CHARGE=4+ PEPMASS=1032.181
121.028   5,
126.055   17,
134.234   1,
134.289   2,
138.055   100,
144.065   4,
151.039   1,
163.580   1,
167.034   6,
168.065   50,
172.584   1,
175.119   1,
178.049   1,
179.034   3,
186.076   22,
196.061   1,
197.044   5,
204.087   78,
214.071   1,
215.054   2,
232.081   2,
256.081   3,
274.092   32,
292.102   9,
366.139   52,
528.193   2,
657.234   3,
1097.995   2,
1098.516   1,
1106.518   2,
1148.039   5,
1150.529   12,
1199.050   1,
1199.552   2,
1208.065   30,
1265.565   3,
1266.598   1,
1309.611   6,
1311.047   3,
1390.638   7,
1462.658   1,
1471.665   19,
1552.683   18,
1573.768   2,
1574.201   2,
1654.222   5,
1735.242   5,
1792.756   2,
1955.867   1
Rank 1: unknown
Neutral mass: 4124.695 Da

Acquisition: Sample origin: Homo sapiens. Experimental condition: material: L-PRF conditioned medium; extract: conditioned medium, 3 kDa ultrafiltration. For digestion, trypsin was used. Acquisition details: instrument LTQ Orbitrap Elite, fragmentation HCD.